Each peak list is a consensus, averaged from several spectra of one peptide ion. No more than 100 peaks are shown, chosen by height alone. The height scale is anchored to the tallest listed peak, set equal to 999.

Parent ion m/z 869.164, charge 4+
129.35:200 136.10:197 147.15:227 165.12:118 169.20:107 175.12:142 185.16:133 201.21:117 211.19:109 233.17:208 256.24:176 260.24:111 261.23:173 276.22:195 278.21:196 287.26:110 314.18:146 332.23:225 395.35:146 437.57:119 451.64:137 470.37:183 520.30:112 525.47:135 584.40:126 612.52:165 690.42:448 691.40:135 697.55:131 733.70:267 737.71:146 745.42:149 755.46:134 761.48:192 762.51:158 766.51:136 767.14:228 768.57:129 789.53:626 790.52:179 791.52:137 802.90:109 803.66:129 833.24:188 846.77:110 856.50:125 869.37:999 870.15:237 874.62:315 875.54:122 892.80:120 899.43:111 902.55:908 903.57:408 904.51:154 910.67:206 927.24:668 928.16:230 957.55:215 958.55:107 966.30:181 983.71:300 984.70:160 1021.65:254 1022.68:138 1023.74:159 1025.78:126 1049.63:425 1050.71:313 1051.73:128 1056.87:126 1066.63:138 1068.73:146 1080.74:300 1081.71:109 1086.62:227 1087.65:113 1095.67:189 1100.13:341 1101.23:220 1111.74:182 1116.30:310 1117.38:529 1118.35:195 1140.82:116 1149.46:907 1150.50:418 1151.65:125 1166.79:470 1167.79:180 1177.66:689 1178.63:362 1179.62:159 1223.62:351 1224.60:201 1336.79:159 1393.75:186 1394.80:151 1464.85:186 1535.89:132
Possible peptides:
#1 FRC[+57.0215]PEVLFQPSM[+15.9949]IGMEAAGIHETTYNSIMK (fairly high, 85%)
#2 FRC[+57.0215]PEVLFQPSMIGM[+15.9949]EAAGIHETTYNSIMK (very low, 10%)
The site of the modification is ambiguous.
Modifications: carbamidomethylation on C3 and oxidation on M12 | Explained intensity: 49% | Backbone bonds with an ion: 19 of 29
What each peak is (top candidate):
147.15	y1
278.21	y2
755.46	y6
856.50	y7
957.55	y8
1086.62	y9
1223.62	y10
1336.79	y11
1393.75	y12
697.55	y12 2+
1464.85	y13
1535.89	y14
768.57	y14 2+
833.24	y15 2+
927.24	y17 2+
983.71	y18 2+
1149.46	y21 2+
690.42	b5
789.53	b6
395.35	b6 2+
902.55	b7
1049.63	b8
525.47	b8 2+
1177.66	b9
260.24	y2-H2O
261.23	y2-NH3
287.26	b2-NH3
276.22	a2
761.48	a6
1021.65	a8
612.52	y10 2+ or y17-H2O 3+
136.10	immonium Y
691.40	b5 isotope
790.52	b6 isotope
903.57	b7 isotope
958.55	y8 isotope
1050.71	b8 isotope
1087.65	y9 isotope
1178.63	b9 isotope
1224.60	y10 isotope
1394.80	y12 isotope

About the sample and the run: Taxon: Zea mays. Fragmentation technique: HCD. Fragment masses are of low resolution, good to about 0.5 m/z.